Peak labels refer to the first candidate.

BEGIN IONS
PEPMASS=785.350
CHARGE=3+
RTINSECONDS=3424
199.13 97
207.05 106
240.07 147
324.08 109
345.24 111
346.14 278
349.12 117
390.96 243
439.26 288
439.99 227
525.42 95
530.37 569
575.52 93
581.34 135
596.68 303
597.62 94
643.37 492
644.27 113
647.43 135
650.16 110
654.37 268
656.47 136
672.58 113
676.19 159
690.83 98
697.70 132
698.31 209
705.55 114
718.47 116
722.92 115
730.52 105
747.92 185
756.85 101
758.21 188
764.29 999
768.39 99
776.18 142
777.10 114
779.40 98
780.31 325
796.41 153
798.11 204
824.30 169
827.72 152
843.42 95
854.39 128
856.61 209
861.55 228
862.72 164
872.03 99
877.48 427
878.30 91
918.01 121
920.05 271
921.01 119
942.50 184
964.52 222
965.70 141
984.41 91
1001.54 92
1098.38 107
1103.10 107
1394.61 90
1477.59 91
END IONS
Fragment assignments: y3 +IGR (345.24), y5 +AN (530.37), y6 +I (643.37), y7 +H (780.31), y7^2 (390.96), y8 +P (877.48), y8^2 (439.26), y9 +S (964.52), y10^2 +C(+125.05) (596.68), y11^2 +D (654.37), y12 +S (1394.61), y12^2 (698.31), y14^2 +TV (798.11), y15^3 +E (575.52), y16^2 +D (920.05), y17^2 +K (984.41), y17^3 (656.47), b12 (1477.59), b14^2 +PH (856.61), y6 13C (644.27), y8 13C (878.30), y9 13C (965.70)
Potential peptides:
* (-17.03)-QM(+15.99)EKDETVSDC(+125.05)SPHIANIGR | 0.99
Modified residues: cyclisation to pyroglutamate on the N-terminus, oxidation on M2 and N-ethylmaleimide on C11
Formula: C96H152N28O37S2
Calculated monoisotopic mass: 2353.0315 Da
Share of listed intensity explained: 44%
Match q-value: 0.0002
Residues the ladder does not order: Q1-E3, T7-V8, A16-N17, I18-R20

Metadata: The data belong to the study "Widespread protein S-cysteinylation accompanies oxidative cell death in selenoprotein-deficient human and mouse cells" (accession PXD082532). The study covers Homo sapiens and Mus musculus. The sample: extract: in-gel tryptic digest. Digestion protease: trypsin. The mass spectrometer used was Orbitrap Fusion Lumos, with HCD as the fragmentation method. Expect fragment mass errors of up to 0.5 m/z.